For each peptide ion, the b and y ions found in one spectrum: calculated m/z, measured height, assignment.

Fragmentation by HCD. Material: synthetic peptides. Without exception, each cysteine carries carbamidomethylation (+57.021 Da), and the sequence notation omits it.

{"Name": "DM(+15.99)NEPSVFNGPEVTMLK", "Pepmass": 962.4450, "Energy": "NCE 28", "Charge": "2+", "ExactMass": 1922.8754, "ms2": {"506.155": [999, "b(4)"],"1418.735": [647, "y(13)"],"263.070": [596, "b(2)"],"1135.582": [579, "y(10)"],"377.113": [545, "b(3)"],"874.470": [396, "y(8)"],"988.513": [336, "y(9)"],"709.871": [321, "y(13)++"],"492.285": [303, "y(4)"],"789.308": [160, "b(7)"],"147.113": [145, "y(1)"],"817.449": [145, "y(7)"],"391.237": [126, "y(3)"],"260.197": [118, "y(2)"],"1234.650": [101, "y(11)"],"936.377": [85, "b(8)"],"1321.682": [76, "y(12)"],"591.353": [75, "y(5)"],"831.414": [46, "y(15)++"]}}

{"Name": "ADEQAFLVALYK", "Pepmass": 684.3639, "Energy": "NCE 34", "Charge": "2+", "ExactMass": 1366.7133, "ms2": {"494.297": [999, "y(4)"],"853.518": [882, "y(7)"],"310.176": [863, "y(2)"],"187.071": [819, "b(2)"],"924.555": [794, "y(8)"],"593.366": [686, "y(5)"],"706.450": [641, "y(6)"],"423.260": [496, "y(3)"],"316.114": [384, "b(3)"],"147.113": [307, "y(1)"],"444.173": [273, "b(4)"],"515.210": [205, "b(5)"],"1052.614": [179, "y(9)"],"662.278": [50, "b(6)"],"1181.656": [44, "y(10)"],"775.362": [37, "b(7)"],"874.430": [24, "b(8)"],"945.468": [16, "b(9)"],"1296.683": [16, "y(11)"],"427.263": [9, "y(7)++"],"353.729": [6, "y(6)++"]}}

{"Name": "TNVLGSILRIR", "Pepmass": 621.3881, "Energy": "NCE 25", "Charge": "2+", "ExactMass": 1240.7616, "ms2": {"175.119": [999, "y(1)"],"315.166": [828, "b(3)"],"216.098": [800, "b(2)"],"814.526": [637, "y(7)"],"1067.657": [550, "b(10)"],"927.610": [366, "y(8)"],"428.250": [121, "b(4)"],"288.203": [110, "y(2)"],"513.843": [107, "y(9)++"],"557.388": [100, "y(4)"],"954.573": [87, "b(9)"],"570.864": [76, "y(10)++"],"464.309": [72, "y(8)++"]}}

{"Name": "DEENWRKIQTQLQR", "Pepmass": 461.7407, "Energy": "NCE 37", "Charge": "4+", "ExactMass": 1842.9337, "ms2": {"416.262": [999, "y(3)"],"175.119": [861, "y(1)"],"303.178": [640, "y(2)"],"645.368": [542, "y(5)"],"544.320": [382, "y(4)"],"773.426": [252, "y(6)"],"245.077": [212, "b(2)"],"533.962": [193, "y(12)+++"],"678.897": [169, "y(10)++"],"735.918": [144, "y(11)++"],"490.948": [112, "y(11)+++"],"585.857": [72, "y(9)++"],"576.976": [49, "y(13)+++"],"886.510": [42, "y(7)"],"800.439": [37, "y(12)++"],"323.188": [28, "y(5)++"],"208.634": [27, "y(3)++"],"374.119": [24, "b(3)"]}}

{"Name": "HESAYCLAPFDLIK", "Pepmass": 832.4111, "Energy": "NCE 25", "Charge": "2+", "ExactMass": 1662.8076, "ms2": {"267.109": [999, "b(2)"],"932.393": [667, "b(8)"],"732.429": [603, "y(6)"],"1397.713": [473, "y(12)"],"803.466": [300, "y(7)"],"861.356": [250, "b(7)"],"588.241": [229, "b(5)"],"1076.581": [213, "y(9)"],"147.113": [186, "y(1)"],"425.178": [180, "b(4)"],"260.197": [177, "y(2)"],"373.281": [158, "y(3)"],"1239.644": [152, "y(10)"],"1291.541": [148, "b(11)"],"916.550": [137, "y(8)"],"354.141": [132, "b(3)"],"1404.625": [120, "b(12)"],"748.272": [119, "b(6)"],"1310.681": [105, "y(11)"],"1517.709": [88, "b(13)"],"1526.756": [85, "y(13)"],"646.274": [78, "b(11)++"],"702.816": [71, "b(12)++"],"488.308": [42, "y(4)"],"763.882": [41, "y(13)++"],"431.182": [34, "b(7)++"],"466.700": [18, "b(8)++"],"635.376": [14, "y(5)"],"1176.514": [12, "b(10)"]}}

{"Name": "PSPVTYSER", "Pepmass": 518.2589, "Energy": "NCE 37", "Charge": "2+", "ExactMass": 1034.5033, "ms2": {"655.305": [999, "y(5)"],"851.426": [721, "y(7)"],"754.373": [411, "y(6)"],"938.458": [254, "y(8)"],"185.092": [240, "b(2)"],"554.257": [196, "y(4)"],"175.119": [195, "y(1)"],"426.217": [132, "y(7)++"],"391.194": [79, "y(3)"],"304.162": [21, "y(2)"],"469.733": [13, "y(8)++"],"381.213": [8, "b(4)"],"282.145": [5, "b(3)"]}}

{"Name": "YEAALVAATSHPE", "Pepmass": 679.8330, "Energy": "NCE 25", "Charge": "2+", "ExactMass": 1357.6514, "ms2": {"148.060": [999, "y(1)"],"712.326": [655, "y(7)"],"811.394": [466, "y(8)"],"293.113": [360, "b(2)"],"364.150": [300, "b(3)"],"1066.553": [274, "y(11)"],"924.479": [272, "y(9)"],"548.271": [215, "b(5)"],"718.377": [172, "b(7)"],"641.289": [170, "y(6)"],"570.252": [146, "y(5)"],"995.516": [124, "y(10)"],"647.340": [121, "b(6)"],"245.113": [108, "y(2)"],"382.172": [54, "y(3)"],"469.204": [50, "y(4)"],"789.414": [21, "b(8)"]}}

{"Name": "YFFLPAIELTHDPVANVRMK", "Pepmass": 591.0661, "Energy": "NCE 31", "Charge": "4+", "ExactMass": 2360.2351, "ms2": {"597.658": [999, "y(16)+++"],"895.983": [777, "y(16)++"],"914.524": [579, "y(8)"],"311.139": [527, "b(2)"],"811.938": [328, "y(14)++"],"847.456": [290, "y(15)++"],"457.766": [278, "y(8)++"],"755.396": [269, "y(13)++"],"718.403": [250, "y(6)"],"458.207": [234, "b(3)"],"690.874": [208, "y(12)++"],"147.113": [139, "y(1)"],"634.332": [128, "y(11)++"],"1029.551": [125, "y(9)"],"647.366": [124, "y(5)"],"772.893": [115, "b(13)++"],"583.809": [99, "y(10)++"],"635.352": [86, "y(17)+++"],"952.525": [73, "y(17)++"],"817.471": [32, "y(7)"],"359.705": [26, "y(6)++"],"1267.658": [25, "y(11)"],"571.292": [25, "b(4)"],"240.139": [22, "y(6)+++"]}}

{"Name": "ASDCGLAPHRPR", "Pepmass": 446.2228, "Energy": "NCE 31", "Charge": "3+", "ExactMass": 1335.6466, "ms2": {"532.283": [999, "y(9)++"],"452.267": [813, "y(8)++"],"589.796": [665, "y(10)++"],"633.312": [401, "y(11)++"],"331.696": [248, "y(5)++"],"367.214": [226, "y(6)++"],"159.076": [141, "b(2)"],"423.756": [100, "y(7)++"],"662.385": [97, "y(5)"],"272.172": [85, "y(2)"],"175.119": [48, "y(1)"],"581.775": [35, "b(11)++"],"733.422": [28, "y(6)"],"283.169": [20, "y(4)++"],"428.273": [17, "y(3)"],"274.103": [17, "b(3)"],"565.332": [13, "y(4)"],"903.527": [6, "y(8)"]}}

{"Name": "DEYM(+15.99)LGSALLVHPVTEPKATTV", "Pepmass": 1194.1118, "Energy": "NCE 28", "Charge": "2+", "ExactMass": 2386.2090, "ms2": {"1042.578": [999, "y(10)"],"616.366": [886, "y(6)"],"1179.637": [727, "y(11)"],"555.176": [498, "b(4)"],"1034.525": [320, "b(19)++"],"408.140": [311, "b(3)"],"1085.048": [274, "b(20)++"],"996.434": [268, "b(9)"],"1278.705": [234, "y(12)"],"1345.646": [234, "b(12)"],"883.350": [188, "b(8)"],"1072.077": [184, "y(20)++"],"1109.518": [181, "b(10)"],"1391.789": [174, "y(13)"],"990.545": [169, "y(19)++"],"846.457": [156, "y(8)"],"1135.572": [153, "b(21)++"],"1208.587": [152, "b(11)"],"668.260": [146, "b(5)"],"917.028": [131, "y(18)++"],"1136.598": [122, "y(21)++"],"725.281": [122, "b(6)"],"860.486": [114, "y(17)++"],"245.077": [97, "b(2)"],"745.409": [94, "y(7)"],"812.313": [88, "b(7)"],"1504.873": [65, "y(14)"],"519.314": [57, "y(5)"],"945.525": [38, "y(9)"],"788.459": [36, "y(15)++"],"831.975": [34, "y(16)++"],"219.134": [33, "y(2)"],"999.006": [31, "b(18)++"],"391.219": [21, "y(4)"]}}

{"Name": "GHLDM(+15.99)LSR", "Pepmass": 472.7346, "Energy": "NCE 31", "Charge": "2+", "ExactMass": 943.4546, "ms2": {"195.088": [999, "b(2)"],"750.381": [664, "y(6)"],"637.297": [453, "y(5)"],"175.119": [369, "y(1)"],"308.172": [230, "b(3)"],"444.224": [229, "y(7)++"],"522.270": [156, "y(4)"],"375.235": [60, "y(3)"]}}

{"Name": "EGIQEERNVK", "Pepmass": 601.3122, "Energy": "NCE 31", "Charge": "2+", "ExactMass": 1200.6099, "ms2": {"536.791": [999, "y(9)++"],"902.469": [953, "y(7)"],"451.738": [893, "y(7)++"],"147.113": [815, "y(1)"],"774.410": [615, "y(6)"],"645.368": [597, "y(5)"],"508.280": [566, "y(8)++"],"956.443": [546, "b(8)"],"1055.512": [526, "b(9)"],"187.071": [383, "b(2)"],"516.325": [369, "y(4)"],"528.259": [324, "b(9)++"],"300.155": [219, "b(3)"]}}